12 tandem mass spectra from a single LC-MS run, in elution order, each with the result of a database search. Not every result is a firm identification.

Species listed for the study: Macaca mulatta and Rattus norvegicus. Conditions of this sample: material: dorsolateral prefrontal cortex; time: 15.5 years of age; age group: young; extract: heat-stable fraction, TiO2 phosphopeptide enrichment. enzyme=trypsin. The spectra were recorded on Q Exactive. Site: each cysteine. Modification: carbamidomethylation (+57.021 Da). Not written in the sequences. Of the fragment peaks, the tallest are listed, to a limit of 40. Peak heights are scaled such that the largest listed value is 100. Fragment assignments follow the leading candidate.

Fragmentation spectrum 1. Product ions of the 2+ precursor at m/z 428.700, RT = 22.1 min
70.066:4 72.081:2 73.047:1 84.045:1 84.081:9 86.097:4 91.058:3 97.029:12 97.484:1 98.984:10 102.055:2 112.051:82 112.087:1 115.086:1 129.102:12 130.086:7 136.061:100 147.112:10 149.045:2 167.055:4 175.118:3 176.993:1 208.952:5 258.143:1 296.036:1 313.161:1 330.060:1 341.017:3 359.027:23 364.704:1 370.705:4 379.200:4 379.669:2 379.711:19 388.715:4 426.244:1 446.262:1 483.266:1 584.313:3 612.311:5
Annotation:
m/z 147.112: y1
m/z 446.262: y4
m/z 129.102: y1-H2O
m/z 130.086: y1-NH3
m/z 258.143: y2-H2O
m/z 313.161: b3-H3PO4
m/z 426.244: b4-H3PO4
m/z 483.266: b5-H3PO4
m/z 612.311: b6-H3PO4
m/z 379.711: precursor-H3PO4++
m/z 84.045: immonium E-H2O
m/z 84.081: immonium K-NH3
m/z 86.097: immonium L/I
m/z 102.055: immonium E
m/z 112.087: immonium R-NH3
First choice: RS[Phospho]SLGEK
Probability correct: 0.80
Also possible: RSS[Phospho]LGEK (0.10)

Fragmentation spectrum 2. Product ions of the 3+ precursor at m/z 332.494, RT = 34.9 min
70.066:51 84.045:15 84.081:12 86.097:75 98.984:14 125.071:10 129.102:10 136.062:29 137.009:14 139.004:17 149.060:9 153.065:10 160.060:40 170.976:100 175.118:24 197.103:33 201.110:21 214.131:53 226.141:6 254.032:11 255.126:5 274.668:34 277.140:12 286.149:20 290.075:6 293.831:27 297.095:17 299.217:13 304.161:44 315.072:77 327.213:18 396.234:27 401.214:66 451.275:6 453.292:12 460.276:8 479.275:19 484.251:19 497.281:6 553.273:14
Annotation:
m/z 175.118: y1
m/z 304.161: y2
m/z 401.214: y3
m/z 201.110: y3++
m/z 214.131: b2
m/z 327.213: b3
m/z 286.149: y2-H2O
m/z 484.251: y4-H3PO4
m/z 197.103: b2-NH3
m/z 396.234: b4-H2O
m/z 497.281: b5-H3PO4
m/z 299.217: a3
m/z 70.066: immonium P
m/z 84.045: immonium E-H2O
m/z 86.097: immonium L/I
First choice: GRIST[Phospho]PER
Probability correct: 0.75
Also possible: GRIS[Phospho]TPER (0.20)

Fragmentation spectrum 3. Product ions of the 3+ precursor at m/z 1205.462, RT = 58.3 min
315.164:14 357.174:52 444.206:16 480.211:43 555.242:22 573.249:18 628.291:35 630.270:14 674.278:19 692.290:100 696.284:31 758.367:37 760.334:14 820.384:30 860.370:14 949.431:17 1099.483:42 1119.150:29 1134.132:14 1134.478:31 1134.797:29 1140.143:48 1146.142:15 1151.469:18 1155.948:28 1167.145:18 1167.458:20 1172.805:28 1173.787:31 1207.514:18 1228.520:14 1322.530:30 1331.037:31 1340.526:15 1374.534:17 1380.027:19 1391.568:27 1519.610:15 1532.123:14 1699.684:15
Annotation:
m/z 480.211: y4
m/z 692.290: y6
m/z 820.384: y7
m/z 949.431: y8
m/z 1207.514: y10
m/z 1322.530: y11
m/z 357.174: b3
m/z 444.206: b4
m/z 573.249: b5
m/z 630.270: b6
m/z 758.367: b7
m/z 1099.483: b10
m/z 1228.520: b11
m/z 315.164: y3-H2O
m/z 628.291: y6-CH4SO
m/z 674.278: y6-H2O
m/z 1391.568: y12-H3PO4
m/z 696.284: y12-H3PO4++
m/z 760.334: y13-H3PO4++
m/z 860.370: y15-H3PO4++
m/z 1380.027: y24-H3PO4++
m/z 555.242: b5-H2O
m/z 1699.684: b16-H3PO4
m/z 1172.805: precursor-H3PO4+++
First choice: NLESEGKPEDEGS[Phospho]TEDEAKS[Phospho]DEEEKPDM[Oxidation]EGK
Probability correct: 0.60
Also possible: NLESEGKPEDEGST[Phospho]EDEAKS[Phospho]DEEEKPDM[Oxidation]EGK (0.35)

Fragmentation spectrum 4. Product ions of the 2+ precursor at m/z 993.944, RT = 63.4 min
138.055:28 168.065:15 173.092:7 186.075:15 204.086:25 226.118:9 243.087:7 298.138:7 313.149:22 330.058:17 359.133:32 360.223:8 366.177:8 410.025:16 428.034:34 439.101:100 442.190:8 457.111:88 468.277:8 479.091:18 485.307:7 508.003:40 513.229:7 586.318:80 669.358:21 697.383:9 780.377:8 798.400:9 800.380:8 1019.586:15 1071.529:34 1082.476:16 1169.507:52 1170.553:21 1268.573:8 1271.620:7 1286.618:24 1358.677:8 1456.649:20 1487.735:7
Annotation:
m/z 360.223: y4
m/z 586.318: y6
m/z 1082.476: y10
m/z 1169.507: y11
m/z 1268.573: y12
m/z 1456.649: y14
m/z 669.358: y7-H3PO4
m/z 798.400: y8-H3PO4
m/z 1071.529: y11-H3PO4
m/z 1358.677: y14-H3PO4
m/z 313.149: b4-H2O
m/z 513.229: b6-H2O
m/z 800.380: b9-H2O
m/z 298.138: internal-PEA
First choice: ASATAESTVSSVET[Phospho]PEAAAK
Probability correct: 0.90
Molecular formula: C78H132N21O37P | Theoretical neutral mass: 1985.8831 Da | Order taken from the database: A1-E6, S7-T8, S11-T14, P15-E16, A17-K20

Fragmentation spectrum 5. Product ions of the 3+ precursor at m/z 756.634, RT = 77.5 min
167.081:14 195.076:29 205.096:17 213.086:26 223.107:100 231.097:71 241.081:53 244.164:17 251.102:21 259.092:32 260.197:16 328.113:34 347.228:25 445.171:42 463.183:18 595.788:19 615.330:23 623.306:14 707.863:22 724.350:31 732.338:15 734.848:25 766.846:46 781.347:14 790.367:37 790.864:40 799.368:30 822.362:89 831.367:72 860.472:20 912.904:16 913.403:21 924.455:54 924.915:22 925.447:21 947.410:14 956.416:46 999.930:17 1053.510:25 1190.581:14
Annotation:
m/z 260.197: y2
m/z 347.228: y3
m/z 623.306: y5
m/z 724.350: y6
m/z 924.455: y8
m/z 1053.510: y9
m/z 1190.581: y10
m/z 595.788: y10++
m/z 732.338: y13++
m/z 259.092: b2
m/z 860.472: y8-CH4SO
m/z 766.846: y14-H3PO4++
m/z 831.367: y15-H3PO4++
m/z 912.904: y16-H3PO4++
m/z 956.416: y17-H3PO4++
m/z 241.081: b2-H2O
m/z 328.113: b3-H2O
m/z 231.097: a2
m/z 223.107: internal-SY-CO
m/z 251.102: internal-SY
m/z 913.403: y16-H3PO4++ isotope
First choice: EESYES[Phospho]SGEHESLTM[Oxidation]ESLK
Probability correct: 0.90
Also possible: EESYESS[Phospho]GEHESLTM[Oxidation]ESLK (0.05)
Molecular formula: C89H139N22O43PS | Theoretical neutral mass: 2266.8825 Da | Order taken from the database: S3-S6, S7-E9, S12-L13, M15-E16, L18-K19

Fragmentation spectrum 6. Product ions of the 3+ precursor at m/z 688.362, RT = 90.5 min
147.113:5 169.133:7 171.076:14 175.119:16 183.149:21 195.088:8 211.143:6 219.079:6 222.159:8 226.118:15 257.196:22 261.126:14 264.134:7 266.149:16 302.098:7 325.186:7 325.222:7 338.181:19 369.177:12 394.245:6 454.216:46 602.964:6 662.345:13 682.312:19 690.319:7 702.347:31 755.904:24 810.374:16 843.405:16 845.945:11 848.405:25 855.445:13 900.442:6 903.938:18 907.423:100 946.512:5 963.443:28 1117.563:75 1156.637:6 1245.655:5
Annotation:
m/z 175.119: y1
m/z 338.181: y2
m/z 682.312: y5
m/z 810.374: y6
m/z 907.423: y7
m/z 454.216: y7++
m/z 1117.563: y9
m/z 1245.655: y10
m/z 903.938: y15++
m/z 602.964: y15+++
m/z 257.196: b2
m/z 946.512: b8
m/z 1156.637: b10
m/z 755.904: y13-H3PO4++
m/z 183.149: internal-PI-CO
m/z 211.143: internal-PI
m/z 226.118: internal-PQ
m/z 325.222: internal-PVK
m/z 690.319: internal-PTS[Phospho]PVK
First choice: KKPTS[Phospho]PVKPIPQNTEYR
Probability correct: 0.98
Molecular formula: C89H148N25O29P | Theoretical neutral mass: 2062.0612 Da | Order taken from the database: P3-V7, P9-I10, N13-E15

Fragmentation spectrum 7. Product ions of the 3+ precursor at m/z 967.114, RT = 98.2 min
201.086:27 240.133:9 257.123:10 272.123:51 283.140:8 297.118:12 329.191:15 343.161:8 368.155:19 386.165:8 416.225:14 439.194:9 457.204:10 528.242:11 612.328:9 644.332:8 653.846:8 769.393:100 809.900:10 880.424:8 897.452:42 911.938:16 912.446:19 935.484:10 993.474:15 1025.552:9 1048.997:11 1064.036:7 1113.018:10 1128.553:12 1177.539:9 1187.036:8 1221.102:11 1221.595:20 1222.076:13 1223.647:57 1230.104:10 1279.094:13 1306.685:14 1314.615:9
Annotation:
m/z 329.191: y3
m/z 416.225: y4
m/z 769.393: y8
m/z 897.452: y9
m/z 1025.552: y10
m/z 1223.647: y12
m/z 612.328: y12++
m/z 809.900: y15++
m/z 911.938: y17++
m/z 993.474: y18++
m/z 1222.076: y22++
m/z 1279.094: y24++
m/z 1314.615: y25++
m/z 272.123: b3
m/z 343.161: b4
m/z 457.204: b6
m/z 528.242: b7
m/z 880.424: y9-NH3
m/z 1306.685: y13-H3PO4
m/z 653.846: y13-H3PO4++
m/z 1048.997: y19-NH3++
m/z 1113.018: y20-H2O++
m/z 1177.539: y21-H2O++
m/z 1230.104: y24-H3PO4++
m/z 439.194: b6-H2O
m/z 201.086: internal-AE
m/z 257.123: internal-GAQ
m/z 283.140: internal-QPG
m/z 912.446: y17++ isotope
First choice: AAEAGGAEEQYGFLTT[Phospho]PTKQPGAQSPGR
Probability correct: 0.98
Molecular formula: C121H188N35O46P | Theoretical neutral mass: 2898.3185 Da | Order taken from the database: A1-E3, E8-Q10, G12-F13, L14-T16, P17-T18, P21-Q24, P26-R28

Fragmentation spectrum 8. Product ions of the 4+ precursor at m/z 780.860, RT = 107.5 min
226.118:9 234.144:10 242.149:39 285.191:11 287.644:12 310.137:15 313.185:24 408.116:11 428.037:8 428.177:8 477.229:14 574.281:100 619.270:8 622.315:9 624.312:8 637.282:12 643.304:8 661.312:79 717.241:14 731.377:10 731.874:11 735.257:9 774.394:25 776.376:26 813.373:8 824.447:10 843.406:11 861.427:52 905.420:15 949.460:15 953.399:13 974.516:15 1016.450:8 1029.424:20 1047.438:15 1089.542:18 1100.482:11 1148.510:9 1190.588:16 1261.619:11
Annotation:
m/z 234.144: y2
m/z 477.229: y5
m/z 574.281: y6
m/z 287.644: y6++
m/z 661.312: y7
m/z 774.394: y8
m/z 861.427: y9
m/z 974.516: y10
m/z 1089.542: y11
m/z 1190.588: y12
m/z 1261.619: y13
m/z 242.149: b3
m/z 313.185: b4
m/z 1047.438: b10
m/z 643.304: y7-H2O
m/z 622.315: b7-H3PO4
m/z 949.460: b10-H3PO4
m/z 1029.424: b10-H2O
m/z 285.191: a4
m/z 226.118: internal-PAG
m/z 408.116: internal-PET[Phospho]
m/z 428.177: internal-PGGES
m/z 735.257: internal-PET[Phospho]PET
First choice: AGLAPET[Phospho]PETPAGASETAQATDLSLSPGGESK
Probability correct: 0.80
Also possible: AGLAPETPET[Phospho]PAGASETAQATDLSLSPGGESK (0.10)

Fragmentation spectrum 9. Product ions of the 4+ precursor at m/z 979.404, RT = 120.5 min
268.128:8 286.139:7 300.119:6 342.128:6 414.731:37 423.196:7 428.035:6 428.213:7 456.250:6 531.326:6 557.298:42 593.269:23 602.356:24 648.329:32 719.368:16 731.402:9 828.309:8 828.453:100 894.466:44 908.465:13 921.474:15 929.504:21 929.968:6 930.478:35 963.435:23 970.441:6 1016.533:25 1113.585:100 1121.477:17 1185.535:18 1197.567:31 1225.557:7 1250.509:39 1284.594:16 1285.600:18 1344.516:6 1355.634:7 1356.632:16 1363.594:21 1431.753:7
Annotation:
m/z 531.326: y4
m/z 602.356: y5
m/z 731.402: y6
m/z 828.453: y7
m/z 414.731: y7++
m/z 929.504: y8
m/z 1016.533: y9
m/z 1113.585: y10
m/z 557.298: y10++
m/z 456.250: y8-H2O++
m/z 268.128: internal-PST-H2O
m/z 286.139: internal-PST
First choice: GFADS[Phospho]LEQTNHEKDSES[Phospho]SNDDTSFPSTPEAIKDR
Probability correct: 0.05
Also possible: GFADS[Phospho]LEQTNHEKDSESS[Phospho]NDDTSFPSTPEAIKDR (0.05); GFADS[Phospho]LEQTNHEKDS[Phospho]ESSNDDTSFPSTPEAIKDR (0.05); GFADS[Phospho]LEQTNHEKDSESSNDDTS[Phospho]FPSTPEAIKDR (0.05)

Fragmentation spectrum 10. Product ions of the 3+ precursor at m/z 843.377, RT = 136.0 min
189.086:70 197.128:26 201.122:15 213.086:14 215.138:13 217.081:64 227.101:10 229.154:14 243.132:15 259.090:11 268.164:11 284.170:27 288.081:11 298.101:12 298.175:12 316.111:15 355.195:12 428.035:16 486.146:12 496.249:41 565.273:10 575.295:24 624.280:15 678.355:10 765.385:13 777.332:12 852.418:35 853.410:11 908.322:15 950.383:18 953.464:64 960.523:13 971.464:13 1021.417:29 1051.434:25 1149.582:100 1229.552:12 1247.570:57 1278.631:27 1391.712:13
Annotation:
m/z 284.170: y2
m/z 496.249: y4
m/z 950.383: y8
m/z 1051.434: y9
m/z 1247.570: y11
m/z 624.280: y11++
m/z 852.418: y15++
m/z 217.081: b2
m/z 565.273: y5-H3PO4
m/z 678.355: y6-H3PO4
m/z 765.385: y7-H3PO4
m/z 953.464: y9-H3PO4
m/z 1149.582: y11-H3PO4
m/z 1229.552: y11-H2O
m/z 575.295: y11-H3PO4++
m/z 1278.631: y12-H3PO4
m/z 1391.712: y13-H3PO4
m/z 486.146: b5-H2O
m/z 908.322: b9-H2O
m/z 1021.417: b10-H2O
m/z 189.086: a2
m/z 197.128: internal-PV
m/z 201.122: internal-VT
m/z 213.086: internal-PD
m/z 215.138: internal-TL
m/z 227.101: internal-EP
m/z 243.132: internal-LE
m/z 288.081: internal-GDD
m/z 298.175: internal-PVT
First choice: SEGDDYSATLLEPVTSSLS[Phospho]PDHK
Probability correct: 0.99
Molecular formula: C104H163N26O45P | Theoretical neutral mass: 2527.1003 Da | Order taken from the database: S1-E2, G3-A8, T9-E12, P13-V14, S16-S19, P20-D21, H22-K23

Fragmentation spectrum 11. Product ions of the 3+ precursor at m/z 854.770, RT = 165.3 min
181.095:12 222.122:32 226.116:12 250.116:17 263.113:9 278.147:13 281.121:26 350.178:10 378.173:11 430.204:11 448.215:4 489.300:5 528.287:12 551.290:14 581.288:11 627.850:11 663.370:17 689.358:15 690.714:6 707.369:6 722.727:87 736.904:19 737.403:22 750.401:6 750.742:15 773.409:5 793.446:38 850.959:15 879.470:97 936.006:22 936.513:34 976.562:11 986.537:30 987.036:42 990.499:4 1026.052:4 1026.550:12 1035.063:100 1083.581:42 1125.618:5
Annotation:
m/z 528.287: y5
m/z 627.850: y12++
m/z 663.370: y13++
m/z 736.904: y14++
m/z 793.446: y15++
m/z 850.959: y16++
m/z 879.470: y17++
m/z 936.006: y18++
m/z 986.537: y19++
m/z 1035.063: y20++
m/z 1083.581: y21++
m/z 976.562: y9-NH3
m/z 1026.052: y20-H2O++
m/z 1026.550: y20-NH3++
m/z 707.369: b8-H3PO4
m/z 226.116: internal-PAG
m/z 581.288: internal-PPTLGD
m/z 737.403: y14++ isotope
m/z 936.513: y18++ isotope
m/z 987.036: y19++ isotope
First choice: GAST[Phospho]PPTLGDLFAGGFPVLRPAGQR
Probability correct: 0.65
Also possible: GAS[Phospho]TPPTLGDLFAGGFPVLRPAGQR (0.25)

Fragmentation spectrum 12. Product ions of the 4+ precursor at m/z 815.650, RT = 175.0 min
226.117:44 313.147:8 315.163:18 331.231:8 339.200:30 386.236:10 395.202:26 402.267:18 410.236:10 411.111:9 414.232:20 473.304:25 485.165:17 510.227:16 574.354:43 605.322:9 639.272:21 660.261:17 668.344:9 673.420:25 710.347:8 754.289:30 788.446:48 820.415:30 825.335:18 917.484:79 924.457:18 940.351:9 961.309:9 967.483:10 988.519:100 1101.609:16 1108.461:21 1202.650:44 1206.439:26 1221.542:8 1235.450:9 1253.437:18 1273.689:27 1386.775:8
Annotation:
m/z 331.231: y3
m/z 402.267: y4
m/z 473.304: y5
m/z 574.354: y6
m/z 673.420: y7
m/z 788.446: y8
m/z 917.484: y9
m/z 988.519: y10
m/z 1101.609: y11
m/z 1202.650: y12
m/z 1273.689: y13
m/z 1386.775: y14
m/z 315.163: b3
m/z 414.232: b4
m/z 1206.439: b11
m/z 961.309: b9-H2O
m/z 1108.461: b11-H3PO4
m/z 1221.542: b12-H3PO4
m/z 386.236: a4
m/z 226.117: internal-PQ
m/z 313.147: internal-SPQ
m/z 339.200: internal-PQL
m/z 410.236: internal-PQLA
First choice: LSNVSS[Phospho]S[Phospho]GSINLLESPQLATLAEDVTAALAK
Probability correct: 0.25
Also possible: LSNVSSS[Phospho]GS[Phospho]INLLESPQLATLAEDVTAALAK (0.20); LSNVSS[Phospho]SGS[Phospho]INLLESPQLATLAEDVTAALAK (0.20); LSNVS[Phospho]SS[Phospho]GSINLLESPQLATLAEDVTAALAK (0.10)